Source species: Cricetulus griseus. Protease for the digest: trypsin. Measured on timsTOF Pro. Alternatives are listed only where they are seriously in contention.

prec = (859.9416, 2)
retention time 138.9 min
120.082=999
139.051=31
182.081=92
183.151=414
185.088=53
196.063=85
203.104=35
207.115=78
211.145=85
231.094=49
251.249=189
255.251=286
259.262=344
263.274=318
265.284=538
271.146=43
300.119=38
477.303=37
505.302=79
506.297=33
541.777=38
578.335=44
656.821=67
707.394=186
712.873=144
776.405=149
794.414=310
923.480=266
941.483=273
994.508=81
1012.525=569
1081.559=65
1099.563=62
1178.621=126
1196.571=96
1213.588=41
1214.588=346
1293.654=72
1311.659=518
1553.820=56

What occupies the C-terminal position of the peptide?
Tyrosine, i.e. Y.

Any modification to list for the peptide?
Yes, modified as follows: a TMTpro tag on the N-terminus.

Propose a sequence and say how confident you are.
[TMTpro]-TATESFASDPILY [0.99]

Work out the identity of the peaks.
120.082 (immonium F), 182.081 (y1), 183.151 (int PI-CO), 211.145 (int PI), 300.119 (int SDP), 477.303 (b2), 505.302 (y4), 707.394 (b4), 776.405 (b5-H2O), 794.414 (b5), 923.480 (b6-H2O), 941.483 (b6), 994.508 (b7-H2O), 1012.525 (b7), 1081.559 (b8-H2O), 1099.563 (b8), 1196.571 (b9-H2O), 1214.588 (b9), 1293.654 (b10-H2O), 1311.659 (b10)

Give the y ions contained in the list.
y1 and y4.